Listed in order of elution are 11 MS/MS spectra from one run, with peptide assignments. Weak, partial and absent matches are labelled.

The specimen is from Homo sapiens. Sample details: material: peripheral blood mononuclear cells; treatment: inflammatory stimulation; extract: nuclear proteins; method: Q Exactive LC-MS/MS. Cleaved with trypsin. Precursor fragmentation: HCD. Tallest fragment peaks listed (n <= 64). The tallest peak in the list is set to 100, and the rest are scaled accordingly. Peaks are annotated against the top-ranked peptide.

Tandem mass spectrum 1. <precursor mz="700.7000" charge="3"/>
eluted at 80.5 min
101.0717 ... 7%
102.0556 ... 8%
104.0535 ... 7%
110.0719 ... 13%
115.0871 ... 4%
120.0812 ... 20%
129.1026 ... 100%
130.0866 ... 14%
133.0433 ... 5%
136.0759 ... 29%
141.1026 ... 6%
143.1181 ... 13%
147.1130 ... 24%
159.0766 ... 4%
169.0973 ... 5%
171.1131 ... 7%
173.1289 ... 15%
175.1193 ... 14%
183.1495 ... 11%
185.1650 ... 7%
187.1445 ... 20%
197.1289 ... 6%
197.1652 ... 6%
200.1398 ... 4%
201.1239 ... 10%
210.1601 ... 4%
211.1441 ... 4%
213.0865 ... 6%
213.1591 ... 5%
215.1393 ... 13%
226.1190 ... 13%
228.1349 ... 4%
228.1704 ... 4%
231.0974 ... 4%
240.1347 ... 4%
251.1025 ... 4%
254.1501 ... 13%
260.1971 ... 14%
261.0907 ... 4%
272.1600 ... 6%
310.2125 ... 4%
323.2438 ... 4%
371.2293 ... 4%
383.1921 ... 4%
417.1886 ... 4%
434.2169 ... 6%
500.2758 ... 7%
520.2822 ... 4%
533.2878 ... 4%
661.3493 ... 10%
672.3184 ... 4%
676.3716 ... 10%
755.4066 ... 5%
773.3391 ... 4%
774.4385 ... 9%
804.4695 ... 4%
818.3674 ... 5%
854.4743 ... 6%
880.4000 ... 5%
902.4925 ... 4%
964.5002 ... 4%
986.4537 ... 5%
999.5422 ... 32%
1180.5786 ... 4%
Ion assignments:
ion	m/z
immonium E	102.0556
immonium M	104.0535
y1-H2O	129.1026
y1-NH3	130.0866
immonium C(cam)	133.0433
immonium Y	136.0759
y1	147.1130
b2-H2O	210.1601
b2-NH3	211.1441
b2	228.1704
y2	260.1971
b3-H2O	323.2438
y3-H2O	371.2293
y4	520.2822
y11^2	672.3184
y6	676.3716
y13^2	773.3391
y7	804.4695
y15^2	880.4000
b8-H2O	902.4925
y8	964.5002
y10	1180.5786
Candidate: KVITISDYSEC(+57.02)KGVMEIK 90%

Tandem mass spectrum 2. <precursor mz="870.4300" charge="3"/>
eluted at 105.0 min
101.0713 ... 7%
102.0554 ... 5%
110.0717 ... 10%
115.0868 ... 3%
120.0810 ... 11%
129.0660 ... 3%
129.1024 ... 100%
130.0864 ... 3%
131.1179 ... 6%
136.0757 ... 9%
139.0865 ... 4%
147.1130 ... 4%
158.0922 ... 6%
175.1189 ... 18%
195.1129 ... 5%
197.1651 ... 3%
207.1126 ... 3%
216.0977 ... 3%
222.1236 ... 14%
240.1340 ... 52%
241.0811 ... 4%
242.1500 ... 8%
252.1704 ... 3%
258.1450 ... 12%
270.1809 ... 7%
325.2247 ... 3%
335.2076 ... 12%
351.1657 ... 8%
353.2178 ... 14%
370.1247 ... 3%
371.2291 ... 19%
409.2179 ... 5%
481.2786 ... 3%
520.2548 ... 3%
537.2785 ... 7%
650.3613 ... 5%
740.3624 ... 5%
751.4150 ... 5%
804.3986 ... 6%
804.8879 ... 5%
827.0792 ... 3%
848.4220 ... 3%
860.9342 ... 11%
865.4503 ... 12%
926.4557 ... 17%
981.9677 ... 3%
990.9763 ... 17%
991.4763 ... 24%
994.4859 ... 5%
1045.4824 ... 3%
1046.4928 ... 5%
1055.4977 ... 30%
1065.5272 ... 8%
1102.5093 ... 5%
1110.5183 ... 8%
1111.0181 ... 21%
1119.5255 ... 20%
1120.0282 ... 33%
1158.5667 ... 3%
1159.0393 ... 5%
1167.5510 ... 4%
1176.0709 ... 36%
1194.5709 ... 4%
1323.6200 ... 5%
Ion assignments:
ion	m/z
immonium Q	101.0713
a1	102.0554
immonium F	120.0810
y1-NH3	158.0922
y1	175.1189
internal NT	216.0977
b2-H2O	240.1340
internal LQ	242.1500
b2	258.1450
b3-H2O	353.2178
b3	371.2291
y3	409.2179
b4-H2O	481.2786
y4-NH3	520.2548
y4	537.2785
y5	650.3613
y12^2	740.3624
y6	751.4150
y13^2	804.3986
y20^3	827.0792
y7-NH3	848.4220
y14^2	860.9342
y7	865.4503
y15^2	926.4557
y16-H2O^2	981.9677
y16^2	990.9763
y16^2 13C	991.4763
y17-H2O^2	1046.4928
y17^2	1055.4977
y9	1065.5272
y18-H2O^2	1110.5183
y18-NH3^2	1111.0181
y18^2	1119.5255
y18^2 13C	1120.0282
y19-NH3^2	1167.5510
y19^2	1176.0709
y10	1194.5709
y11	1323.6200
Candidate: EKLQEEMLQREEAENTLQSFR as its M+1 isotope 90%

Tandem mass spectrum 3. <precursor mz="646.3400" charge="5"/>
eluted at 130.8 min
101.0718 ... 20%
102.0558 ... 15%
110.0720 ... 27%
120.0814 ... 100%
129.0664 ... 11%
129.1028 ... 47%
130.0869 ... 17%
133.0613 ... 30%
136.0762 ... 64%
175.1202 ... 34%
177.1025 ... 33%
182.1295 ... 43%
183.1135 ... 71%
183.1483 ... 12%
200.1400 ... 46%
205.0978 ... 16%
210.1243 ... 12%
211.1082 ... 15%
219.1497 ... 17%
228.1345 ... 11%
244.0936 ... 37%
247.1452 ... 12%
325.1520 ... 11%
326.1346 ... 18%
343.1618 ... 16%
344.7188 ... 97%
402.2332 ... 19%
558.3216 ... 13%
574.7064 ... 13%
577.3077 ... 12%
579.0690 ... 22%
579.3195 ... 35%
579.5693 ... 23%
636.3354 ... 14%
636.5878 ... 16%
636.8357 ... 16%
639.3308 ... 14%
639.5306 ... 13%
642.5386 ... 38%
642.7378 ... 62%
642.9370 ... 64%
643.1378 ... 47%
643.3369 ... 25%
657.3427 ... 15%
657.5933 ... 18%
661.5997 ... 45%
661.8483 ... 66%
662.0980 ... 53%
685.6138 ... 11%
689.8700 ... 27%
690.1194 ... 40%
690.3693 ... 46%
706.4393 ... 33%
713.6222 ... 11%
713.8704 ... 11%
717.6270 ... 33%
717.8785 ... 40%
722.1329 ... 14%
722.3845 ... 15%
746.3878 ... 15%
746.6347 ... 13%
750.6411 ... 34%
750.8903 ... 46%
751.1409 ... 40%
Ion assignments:
ion	m/z
a1	101.0718
immonium E	102.0558
y1	175.1202
a2	200.1400
b2-H2O	210.1243
b2-NH3	211.1082
b2	228.1345
b3-H2O	325.1520
b3-NH3	326.1346
b3	343.1618
y5^2	344.7188
y6^2	402.2332
y4-NH3	558.3216
y14^3	577.3077
parent-H2O^5	642.5386
parent-NH3^5	642.7378
parent-NH3^5 13C	642.9370
parent-NH3^5 13C2	643.1378
parent-NH3^5 13C3	643.3369
Candidate: QVDQLTNDKARVEVERDNLAEDIMRLR as its M+1 isotope 60%

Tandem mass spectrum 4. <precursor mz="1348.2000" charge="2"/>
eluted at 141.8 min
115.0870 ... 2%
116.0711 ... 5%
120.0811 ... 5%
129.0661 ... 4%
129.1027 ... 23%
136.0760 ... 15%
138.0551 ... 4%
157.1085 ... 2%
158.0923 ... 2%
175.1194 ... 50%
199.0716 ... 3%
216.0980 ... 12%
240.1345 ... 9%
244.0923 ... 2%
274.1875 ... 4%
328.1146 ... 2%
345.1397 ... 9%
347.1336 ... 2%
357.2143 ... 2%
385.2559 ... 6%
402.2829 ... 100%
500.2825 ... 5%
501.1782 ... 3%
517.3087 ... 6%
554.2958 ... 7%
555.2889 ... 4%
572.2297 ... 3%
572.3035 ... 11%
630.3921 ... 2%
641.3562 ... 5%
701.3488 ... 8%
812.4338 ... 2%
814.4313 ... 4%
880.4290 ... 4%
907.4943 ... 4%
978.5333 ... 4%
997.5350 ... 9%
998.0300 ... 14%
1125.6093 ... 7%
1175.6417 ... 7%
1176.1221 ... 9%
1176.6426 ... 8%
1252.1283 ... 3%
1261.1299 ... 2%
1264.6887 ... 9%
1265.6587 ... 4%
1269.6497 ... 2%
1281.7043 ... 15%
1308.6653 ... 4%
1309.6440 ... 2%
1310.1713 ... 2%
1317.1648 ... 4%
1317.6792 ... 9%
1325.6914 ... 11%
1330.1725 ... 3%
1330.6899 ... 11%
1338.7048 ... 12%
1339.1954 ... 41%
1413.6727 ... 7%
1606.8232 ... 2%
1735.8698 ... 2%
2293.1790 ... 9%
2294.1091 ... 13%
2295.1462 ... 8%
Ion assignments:
ion	m/z
immonium F	120.0811
immonium Y	136.0760
y1-H2O	157.1085
y1-NH3	158.0923
y1	175.1194
b2-NH3	199.0716
b2	216.0980
internal NE	244.0923
y2	274.1875
b3-NH3	328.1146
b3	345.1397
internal EKV	357.2143
y3-NH3	385.2559
y3	402.2829
y4-NH3	500.2825
y4	517.3087
b5-H2O	554.2958
b5	572.3035
y5	630.3921
b6	701.3488
y13^2	812.4338
b7	814.4313
y7	907.4943
y8	978.5333
y16^2	997.5350
y16^2 13C	998.0300
y9	1125.6093
y19^2	1175.6417
b21-NH3^2	1252.1283
y10-NH3	1264.6887
y10	1281.7043
parent-H2O^2	1338.7048
parent-NH3^2	1339.1954
b12	1413.6727
y13-NH3	1606.8232
y14-NH3	1735.8698
Candidate: TNEKVELQELNDRFANYIDKVR as its M+1 isotope 85%

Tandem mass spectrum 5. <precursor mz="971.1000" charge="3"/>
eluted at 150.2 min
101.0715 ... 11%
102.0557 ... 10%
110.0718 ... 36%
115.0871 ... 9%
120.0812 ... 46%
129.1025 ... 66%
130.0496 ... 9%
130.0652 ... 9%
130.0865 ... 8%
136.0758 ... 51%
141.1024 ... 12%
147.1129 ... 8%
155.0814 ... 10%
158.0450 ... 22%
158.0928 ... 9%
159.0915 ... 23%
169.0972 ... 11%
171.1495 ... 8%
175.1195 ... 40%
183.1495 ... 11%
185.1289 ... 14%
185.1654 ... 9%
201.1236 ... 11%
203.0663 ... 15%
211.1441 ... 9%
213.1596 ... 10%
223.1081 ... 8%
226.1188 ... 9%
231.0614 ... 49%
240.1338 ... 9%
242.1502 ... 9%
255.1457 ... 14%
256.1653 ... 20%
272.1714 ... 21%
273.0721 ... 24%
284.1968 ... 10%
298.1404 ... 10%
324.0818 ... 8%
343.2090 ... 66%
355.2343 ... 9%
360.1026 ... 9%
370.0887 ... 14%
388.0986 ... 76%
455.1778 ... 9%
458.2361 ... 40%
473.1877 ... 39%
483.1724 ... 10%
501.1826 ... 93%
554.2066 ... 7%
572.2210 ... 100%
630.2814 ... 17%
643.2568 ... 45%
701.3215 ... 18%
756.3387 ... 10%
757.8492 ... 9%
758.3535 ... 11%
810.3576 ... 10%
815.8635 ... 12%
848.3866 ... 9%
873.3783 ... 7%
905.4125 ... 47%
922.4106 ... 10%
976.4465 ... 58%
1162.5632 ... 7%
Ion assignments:
ion	m/z
immonium F	120.0812
y1-NH3	158.0928
y1	175.1195
y2-NH3	255.1457
internal IAA	256.1653
y2	272.1714
internal ALV	284.1968
y3	343.2090
internal AALV	355.2343
y4	458.2361
y6	630.2814
y7	701.3215
y8	848.3866
y9	905.4125
y10	976.4465
Candidate: (+43.01)-MDDDIAALVVDNGSGMC(+57.02)KAGFAGDDAPR 90%

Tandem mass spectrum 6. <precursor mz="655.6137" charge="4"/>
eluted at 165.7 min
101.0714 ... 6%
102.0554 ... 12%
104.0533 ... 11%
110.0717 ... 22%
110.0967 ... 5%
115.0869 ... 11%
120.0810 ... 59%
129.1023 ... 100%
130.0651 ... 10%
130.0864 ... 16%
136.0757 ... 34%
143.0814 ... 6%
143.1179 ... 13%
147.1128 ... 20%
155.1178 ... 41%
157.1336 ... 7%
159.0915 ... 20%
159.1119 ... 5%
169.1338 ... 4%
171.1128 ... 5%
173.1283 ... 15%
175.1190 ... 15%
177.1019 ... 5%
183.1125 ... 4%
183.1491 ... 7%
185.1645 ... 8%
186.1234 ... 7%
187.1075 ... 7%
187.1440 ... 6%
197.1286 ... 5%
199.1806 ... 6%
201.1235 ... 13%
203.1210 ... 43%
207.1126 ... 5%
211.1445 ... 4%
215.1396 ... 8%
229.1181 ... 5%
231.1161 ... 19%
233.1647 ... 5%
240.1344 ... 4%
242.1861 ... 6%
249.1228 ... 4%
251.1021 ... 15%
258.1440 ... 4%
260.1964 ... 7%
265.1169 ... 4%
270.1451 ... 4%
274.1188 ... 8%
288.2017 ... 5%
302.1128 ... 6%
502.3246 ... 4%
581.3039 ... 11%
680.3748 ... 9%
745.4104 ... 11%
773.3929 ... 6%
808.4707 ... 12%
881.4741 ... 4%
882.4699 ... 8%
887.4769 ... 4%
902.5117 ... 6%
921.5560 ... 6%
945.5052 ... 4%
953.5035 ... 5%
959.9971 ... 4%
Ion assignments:
ion	m/z
immonium Q	101.0714
immonium E	102.0554
immonium M	104.0533
immonium H	110.0717
immonium F	120.0810
y1-H2O	129.1023
y1-NH3	130.0864
immonium Y	136.0757
y1	147.1128
y3^2	187.1440
a2	203.1210
b2	231.1161
y2-H2O	242.1861
y2	260.1964
y4	502.3246
y7	745.4104
y8	882.4699
y16^2	945.5052
y9	953.5035
Candidate: VMVSISLKFYKELQAHGADELLK 90%

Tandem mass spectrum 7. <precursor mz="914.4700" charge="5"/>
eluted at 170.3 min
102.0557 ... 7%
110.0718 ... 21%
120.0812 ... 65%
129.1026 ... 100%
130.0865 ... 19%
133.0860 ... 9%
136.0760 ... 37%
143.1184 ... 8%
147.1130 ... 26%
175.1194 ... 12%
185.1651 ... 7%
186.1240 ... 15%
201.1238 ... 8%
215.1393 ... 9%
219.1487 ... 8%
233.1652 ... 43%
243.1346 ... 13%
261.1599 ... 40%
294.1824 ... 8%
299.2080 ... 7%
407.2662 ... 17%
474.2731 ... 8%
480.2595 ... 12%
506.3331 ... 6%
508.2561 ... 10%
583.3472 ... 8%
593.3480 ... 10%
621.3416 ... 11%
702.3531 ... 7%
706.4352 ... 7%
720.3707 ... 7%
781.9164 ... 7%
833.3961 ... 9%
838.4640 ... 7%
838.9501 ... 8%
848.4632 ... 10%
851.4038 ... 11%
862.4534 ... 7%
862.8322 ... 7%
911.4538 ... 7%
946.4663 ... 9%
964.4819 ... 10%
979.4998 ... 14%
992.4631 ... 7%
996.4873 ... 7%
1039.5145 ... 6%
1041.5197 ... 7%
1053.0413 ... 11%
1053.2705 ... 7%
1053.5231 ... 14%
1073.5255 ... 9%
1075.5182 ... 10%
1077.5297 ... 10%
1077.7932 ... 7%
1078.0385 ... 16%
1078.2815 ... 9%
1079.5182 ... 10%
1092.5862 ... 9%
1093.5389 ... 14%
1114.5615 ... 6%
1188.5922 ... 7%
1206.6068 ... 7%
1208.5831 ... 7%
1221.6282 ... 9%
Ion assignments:
ion	m/z
immonium E	102.0557
immonium H	110.0718
immonium F	120.0812
y1-H2O	129.1026
y1-NH3	130.0865
immonium Y	136.0760
y1	147.1130
a2	233.1652
b2	261.1599
internal GIK	299.2080
b5	474.2731
b9^2	480.2595
y14^2	781.9164
y15^2	838.4640
y8	848.4632
y9	979.4998
y10	1092.5862
b20^2	1208.5831
y11	1221.6282
Candidate: IFVGGIKEDTEEHHLRDYFEQYGKIEVIEIMTDRGSGKK as its M+1 isotope 90%

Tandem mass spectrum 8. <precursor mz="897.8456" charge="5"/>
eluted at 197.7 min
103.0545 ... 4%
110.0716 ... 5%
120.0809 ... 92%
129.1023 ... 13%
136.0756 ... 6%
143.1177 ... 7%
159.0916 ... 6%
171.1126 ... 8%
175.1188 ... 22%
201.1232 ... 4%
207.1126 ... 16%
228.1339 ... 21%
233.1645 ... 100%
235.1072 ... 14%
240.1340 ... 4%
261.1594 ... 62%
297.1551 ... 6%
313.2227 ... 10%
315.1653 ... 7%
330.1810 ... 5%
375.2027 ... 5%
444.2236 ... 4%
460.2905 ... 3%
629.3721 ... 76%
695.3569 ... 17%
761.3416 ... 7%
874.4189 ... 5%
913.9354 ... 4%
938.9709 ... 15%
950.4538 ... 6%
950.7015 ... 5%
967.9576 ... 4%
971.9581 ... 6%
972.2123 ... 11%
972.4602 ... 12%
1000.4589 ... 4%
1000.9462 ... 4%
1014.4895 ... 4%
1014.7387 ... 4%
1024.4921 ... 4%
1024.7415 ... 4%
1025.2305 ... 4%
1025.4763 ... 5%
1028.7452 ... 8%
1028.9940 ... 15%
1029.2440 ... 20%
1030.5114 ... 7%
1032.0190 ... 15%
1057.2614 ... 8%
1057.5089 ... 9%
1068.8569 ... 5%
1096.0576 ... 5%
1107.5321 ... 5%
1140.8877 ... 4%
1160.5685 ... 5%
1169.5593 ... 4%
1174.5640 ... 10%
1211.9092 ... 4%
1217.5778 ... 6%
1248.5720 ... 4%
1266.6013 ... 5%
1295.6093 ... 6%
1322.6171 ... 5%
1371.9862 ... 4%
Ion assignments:
ion	m/z
immonium H	110.0716
immonium F	120.0809
internal IG-CO	143.1177
immonium W	159.0916
internal IG	171.1126
y1	175.1188
internal LS	201.1232
internal SF-CO	207.1126
internal IGG	228.1339
a2	233.1645
internal SF	235.1072
b2	261.1594
internal GGLS	315.1653
internal FIGG	375.2027
internal EKW	444.2236
y5	629.3721
y11^2	695.3569
y16^2	938.9709
y25^3	1030.5114
y17^2	1032.0190
y26^3	1068.8569
y18^2	1096.0576
y28^3	1140.8877
y19^2	1160.5685
y29^3	1174.5640
y30^3	1217.5778
y31^3	1266.6013
y32^3	1295.6093
Candidate: LFIGGLSFETTDDSLREHFEKWGTLTDC(+57.02)VVMRDPQTKR 90%

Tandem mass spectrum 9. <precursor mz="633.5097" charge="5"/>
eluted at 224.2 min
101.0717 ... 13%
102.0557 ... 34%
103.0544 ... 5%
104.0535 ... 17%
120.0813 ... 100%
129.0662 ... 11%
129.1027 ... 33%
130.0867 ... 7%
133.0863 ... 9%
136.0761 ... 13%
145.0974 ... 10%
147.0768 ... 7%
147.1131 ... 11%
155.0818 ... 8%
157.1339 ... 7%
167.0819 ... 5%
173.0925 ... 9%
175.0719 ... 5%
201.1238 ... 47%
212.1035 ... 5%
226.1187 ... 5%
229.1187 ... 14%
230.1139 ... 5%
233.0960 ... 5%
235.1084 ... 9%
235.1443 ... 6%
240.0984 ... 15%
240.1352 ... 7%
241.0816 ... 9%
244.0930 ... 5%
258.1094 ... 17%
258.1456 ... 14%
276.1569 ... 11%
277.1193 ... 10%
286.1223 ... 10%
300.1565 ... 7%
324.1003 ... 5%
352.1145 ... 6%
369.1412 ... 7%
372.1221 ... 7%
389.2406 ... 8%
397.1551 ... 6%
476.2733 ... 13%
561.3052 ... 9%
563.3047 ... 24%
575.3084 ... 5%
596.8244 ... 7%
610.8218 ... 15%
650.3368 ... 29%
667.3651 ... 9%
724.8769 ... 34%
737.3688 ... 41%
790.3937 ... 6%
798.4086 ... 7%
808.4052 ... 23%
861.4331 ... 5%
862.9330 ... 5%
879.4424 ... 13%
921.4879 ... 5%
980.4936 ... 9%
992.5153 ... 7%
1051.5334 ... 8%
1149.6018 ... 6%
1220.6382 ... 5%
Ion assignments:
ion	m/z
immonium Q	101.0717
immonium E	102.0557
immonium M	104.0535
immonium F	120.0813
y1-H2O	129.1027
y1-NH3	130.0867
immonium Y	136.0761
internal AT-CO	145.0974
internal SS-CO	147.0768
y1	147.1131
internal AT-H2O	155.0818
internal AT	173.0925
internal SS	175.0719
a2	201.1238
internal AAS-H2O	212.1035
b2	229.1187
internal AAS	230.1139
internal EQ-H2O	240.0984
internal EQ	258.1094
y2-H2O	258.1456
y2	276.1569
internal FE	277.1193
internal ALD	300.1565
internal C(+57.02)Y	324.1003
y3	389.2406
y4	476.2733
y5	563.3047
b9^2	575.3084
b10^2	610.8218
y6	650.3368
b11^2	667.3651
b12^2	724.8769
y7	737.3688
y8-H2O	790.3937
b13^2	798.4086
y8	808.4052
y9-H2O	861.4331
b14^2	862.9330
y9	879.4424
y10	980.4936
y11	1051.5334
b9	1149.6018
b10	1220.6382
Candidate: DIKEKLC(+57.02)YVALDFEQEMATAASSSSLEK 99%

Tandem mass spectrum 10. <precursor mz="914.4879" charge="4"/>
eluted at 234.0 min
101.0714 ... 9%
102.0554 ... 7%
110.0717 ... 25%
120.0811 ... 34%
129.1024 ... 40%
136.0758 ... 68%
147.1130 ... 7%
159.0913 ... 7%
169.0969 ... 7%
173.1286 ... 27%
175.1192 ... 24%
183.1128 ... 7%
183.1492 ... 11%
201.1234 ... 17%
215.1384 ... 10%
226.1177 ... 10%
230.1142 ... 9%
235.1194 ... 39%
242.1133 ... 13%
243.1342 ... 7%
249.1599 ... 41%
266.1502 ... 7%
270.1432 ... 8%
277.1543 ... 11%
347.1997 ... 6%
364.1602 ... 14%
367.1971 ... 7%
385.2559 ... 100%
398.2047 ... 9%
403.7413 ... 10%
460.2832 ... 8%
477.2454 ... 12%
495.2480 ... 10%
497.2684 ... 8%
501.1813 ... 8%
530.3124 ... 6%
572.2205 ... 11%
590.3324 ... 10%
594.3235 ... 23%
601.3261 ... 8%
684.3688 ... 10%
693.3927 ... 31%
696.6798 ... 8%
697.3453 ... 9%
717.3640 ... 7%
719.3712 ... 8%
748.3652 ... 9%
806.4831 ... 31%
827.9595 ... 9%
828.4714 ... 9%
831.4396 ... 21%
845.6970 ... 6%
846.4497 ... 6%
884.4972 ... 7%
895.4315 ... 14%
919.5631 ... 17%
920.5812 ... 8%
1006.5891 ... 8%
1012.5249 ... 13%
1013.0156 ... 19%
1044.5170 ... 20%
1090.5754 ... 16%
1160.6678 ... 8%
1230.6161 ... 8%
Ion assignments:
ion	m/z
immonium Q	101.0714
immonium E	102.0554
immonium H	110.0717
immonium F	120.0811
immonium Y	136.0758
y1	175.1192
a2	249.1599
internal PPA	266.1502
internal PAT	270.1432
b2	277.1543
internal PHE	364.1602
internal PPAT	367.1971
y3	385.2559
internal PATQ	398.2047
internal LPHE	477.2454
internal PATQV	497.2684
internal PHEIL	590.3324
internal PPATQV	594.3235
y5	601.3261
y6-CH4SO	684.3688
y17^3	696.6798
internal PHEILE	719.3712
y6	748.3652
y7-CH4SO	831.4396
y7	895.4315
y17^2	1044.5170
y21^2	1230.6161
Candidate: YLPPATQVVLISATLPHEILEMTNKFM(+15.99)TDPIR 90%

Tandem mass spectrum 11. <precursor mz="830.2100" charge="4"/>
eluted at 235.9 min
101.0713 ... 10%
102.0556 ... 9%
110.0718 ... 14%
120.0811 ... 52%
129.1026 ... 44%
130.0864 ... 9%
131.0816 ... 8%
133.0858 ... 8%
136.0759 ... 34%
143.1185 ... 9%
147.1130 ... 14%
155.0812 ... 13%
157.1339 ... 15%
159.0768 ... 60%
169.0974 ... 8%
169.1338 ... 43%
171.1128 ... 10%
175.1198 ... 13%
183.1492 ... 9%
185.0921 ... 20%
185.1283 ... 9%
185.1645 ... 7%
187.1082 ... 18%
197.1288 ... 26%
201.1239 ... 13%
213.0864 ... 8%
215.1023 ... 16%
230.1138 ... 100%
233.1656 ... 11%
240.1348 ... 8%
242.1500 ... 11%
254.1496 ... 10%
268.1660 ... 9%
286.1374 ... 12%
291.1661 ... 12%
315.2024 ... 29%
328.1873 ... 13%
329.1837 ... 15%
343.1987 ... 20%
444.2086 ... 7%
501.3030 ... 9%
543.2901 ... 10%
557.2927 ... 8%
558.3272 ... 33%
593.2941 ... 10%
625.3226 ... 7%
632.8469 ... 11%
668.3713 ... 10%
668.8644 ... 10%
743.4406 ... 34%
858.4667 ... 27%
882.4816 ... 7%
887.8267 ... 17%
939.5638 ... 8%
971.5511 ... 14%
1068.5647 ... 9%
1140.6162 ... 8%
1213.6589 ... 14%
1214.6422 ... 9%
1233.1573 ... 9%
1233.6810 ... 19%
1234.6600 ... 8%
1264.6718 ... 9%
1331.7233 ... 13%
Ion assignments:
ion	m/z
immonium E	102.0556
y1-H2O	129.1026
y1-NH3	130.0864
a2	131.0816
y1	147.1130
b2	159.0768
b3	230.1138
y5-H2O^2	242.1500
internal PVG	254.1496
internal GPI	268.1660
internal VGE	286.1374
y3	291.1661
a4	315.2024
internal IVD	328.1873
b4	343.1987
y5	501.3030
b6	557.2927
y6	558.3272
internal PVGEEL	625.3226
y8	743.4406
y9	858.4667
y27^3	887.8267
y10	971.5511
y13	1213.6589
Candidate: TGAIVDVPVGEELLGRVVDALGNAIDGKGPIGSK as its M+1 isotope 85%